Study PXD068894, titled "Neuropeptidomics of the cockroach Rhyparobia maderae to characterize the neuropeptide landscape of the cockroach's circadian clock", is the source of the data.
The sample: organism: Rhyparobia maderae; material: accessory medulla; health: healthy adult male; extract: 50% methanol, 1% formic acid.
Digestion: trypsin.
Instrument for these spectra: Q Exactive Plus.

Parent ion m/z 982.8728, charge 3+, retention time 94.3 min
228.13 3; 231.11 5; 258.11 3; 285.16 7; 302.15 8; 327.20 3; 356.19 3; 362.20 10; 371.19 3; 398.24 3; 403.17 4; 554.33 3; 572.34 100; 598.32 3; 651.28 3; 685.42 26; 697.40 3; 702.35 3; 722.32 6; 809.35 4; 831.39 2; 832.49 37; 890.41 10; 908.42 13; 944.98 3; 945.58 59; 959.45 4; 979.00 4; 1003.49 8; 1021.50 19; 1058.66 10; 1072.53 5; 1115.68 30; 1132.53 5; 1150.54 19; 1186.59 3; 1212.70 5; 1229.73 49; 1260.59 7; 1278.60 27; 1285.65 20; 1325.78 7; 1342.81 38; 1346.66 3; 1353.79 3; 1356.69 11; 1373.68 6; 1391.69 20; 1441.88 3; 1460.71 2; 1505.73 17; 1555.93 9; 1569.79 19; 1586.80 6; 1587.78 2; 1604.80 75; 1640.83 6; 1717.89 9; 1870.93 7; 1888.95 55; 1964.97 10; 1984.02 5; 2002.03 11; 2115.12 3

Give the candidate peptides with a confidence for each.
FTAPSM(ox)ASVLEQLNVINGILFIPLSQK (firm)

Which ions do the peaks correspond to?
362.20,y3
572.34,y5
685.42,y6
832.49,y7
945.58,y8
1058.66,y9
1115.68,y10
1229.73,y11
1342.81,y12
1441.88,y13
1555.93,y14
651.28,b6
722.32,b7
809.35,b8
908.42,b9
1021.50,b10
1150.54,b11
1278.60,b12
1391.69,b13
1505.73,b14
1604.80,b15
1717.89,b16
1888.95,b18
2002.03,b19
2115.12,b20
554.33,y5-H2O
1212.70,y11-NH3
1325.78,y12-NH3
231.11,b2-H2O
302.15,b3-H2O
890.41,b9-H2O
1003.49,b10-H2O
1132.53,b11-H2O
1260.59,b12-H2O
1373.68,b13-H2O
1586.80,b15-H2O
1587.78,b15-NH3
1870.93,b18-H2O
1984.02,b19-H2O
228.13,internal-LN
258.11,internal-EQ
285.16,internal-ING
327.20,internal-LNV
356.19,internal-QLN
371.19,internal-LEQ
398.24,internal-INGI
403.17,internal-APSM(ox)

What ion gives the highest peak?
m/z 572.34 is labelled y5, which refers to the last 5 residues (PLSQK), charge 1+.

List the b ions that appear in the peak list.
b6, b7, b8, b9, b10, b11, b12, b13, b14, b15, b16, b18, b19 and b20.

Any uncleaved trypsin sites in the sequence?
There are none.